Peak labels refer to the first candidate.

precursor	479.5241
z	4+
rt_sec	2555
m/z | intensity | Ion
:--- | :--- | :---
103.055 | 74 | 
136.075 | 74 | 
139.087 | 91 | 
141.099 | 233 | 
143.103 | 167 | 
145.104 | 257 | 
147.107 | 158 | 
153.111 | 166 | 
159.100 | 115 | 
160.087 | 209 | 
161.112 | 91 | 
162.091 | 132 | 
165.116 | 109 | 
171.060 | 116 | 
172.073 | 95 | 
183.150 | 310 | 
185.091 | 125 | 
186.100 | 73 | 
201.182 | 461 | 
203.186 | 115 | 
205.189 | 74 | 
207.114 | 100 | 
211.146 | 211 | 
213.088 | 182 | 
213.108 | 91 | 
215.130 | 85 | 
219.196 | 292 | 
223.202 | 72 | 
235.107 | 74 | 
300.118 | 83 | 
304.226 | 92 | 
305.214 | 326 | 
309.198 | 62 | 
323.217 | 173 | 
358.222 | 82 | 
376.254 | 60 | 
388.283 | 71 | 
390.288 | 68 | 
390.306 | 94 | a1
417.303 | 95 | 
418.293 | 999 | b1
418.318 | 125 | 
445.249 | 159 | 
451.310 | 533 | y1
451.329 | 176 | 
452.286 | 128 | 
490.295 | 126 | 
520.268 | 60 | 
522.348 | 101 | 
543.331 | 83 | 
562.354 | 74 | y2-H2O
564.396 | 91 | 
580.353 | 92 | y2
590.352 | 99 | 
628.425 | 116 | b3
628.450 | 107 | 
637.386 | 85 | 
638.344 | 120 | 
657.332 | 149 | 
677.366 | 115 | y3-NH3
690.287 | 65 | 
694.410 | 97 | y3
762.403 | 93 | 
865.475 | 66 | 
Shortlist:
1. [iTRAQ8plex]-IPLFSPDFNEK[iTRAQ8plex]	confident, 99%
Molecular formula: C76[13C]14H139N19[15N]2O24
Calculated monoisotopic mass: 1914.0712 Da
Mass error: -2.0 ppm
Backbone bonds with an ion: 5 of 10
Species: Mus musculus
Measured neutral mass: 1914.067 Da

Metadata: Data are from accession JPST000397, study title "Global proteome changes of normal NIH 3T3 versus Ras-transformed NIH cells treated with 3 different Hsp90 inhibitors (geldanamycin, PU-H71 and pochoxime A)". Sample from Mus musculus. Sample conditions: material: cultured fibroblast cells; time: 24 h treatment; medium: DMEM with 10% fetal bovine serum; mixed in run: normal NIH-3T3 and Ras-transformed NIH-3T3 cells treated with vehicle (DMSO), geldanamycin, PU-H71 or pochoxime A. The digesting enzyme was trypsin. Spectrometer: TripleTOF 5600.